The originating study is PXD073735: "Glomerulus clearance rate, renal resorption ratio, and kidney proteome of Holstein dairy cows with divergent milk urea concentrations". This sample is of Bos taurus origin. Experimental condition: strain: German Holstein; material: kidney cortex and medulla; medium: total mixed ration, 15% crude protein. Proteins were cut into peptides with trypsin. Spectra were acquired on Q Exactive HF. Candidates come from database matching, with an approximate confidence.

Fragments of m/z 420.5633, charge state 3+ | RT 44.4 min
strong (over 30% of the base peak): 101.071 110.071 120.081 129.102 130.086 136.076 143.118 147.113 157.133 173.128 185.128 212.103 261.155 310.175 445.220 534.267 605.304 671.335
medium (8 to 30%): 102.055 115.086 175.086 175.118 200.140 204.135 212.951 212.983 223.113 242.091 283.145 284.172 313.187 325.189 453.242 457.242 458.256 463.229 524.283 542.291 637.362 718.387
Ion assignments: y1 +K at 147.113 | y2 +G at 204.135 | y3 +G at 261.155 | y4 +W[+15.9949] at 463.229 | y5 +A at 534.267 | y6 +A at 605.304 | y7 +L at 718.387 | b2 +AL at 185.128 | b3 +Q at 313.187 | b6 +ASA at 542.291 | y1-H2O at 129.102 | y1-NH3 at 130.086 | y4-H2O at 445.220 | b5-H2O at 453.242 | b6-H2O at 524.283 | b7-H2O at 637.362 | a2 at 157.133 | imm(Q) at 101.071
Candidate sequences:
* ALQASALAAW[+15.9949]GGK (confidence 0.90)
Molecular formula: C56H90N16O17
Precursor error: +0.9 ppm
Explained intensity: 60%
Backbone bonds with an ion: 9 of 12
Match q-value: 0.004
From protein: Fructose-bisphosphate aldolase B (ALDOB, Q3T0S5)
Organism: Bos taurus
Order taken from the database: A1-L2, A4-A6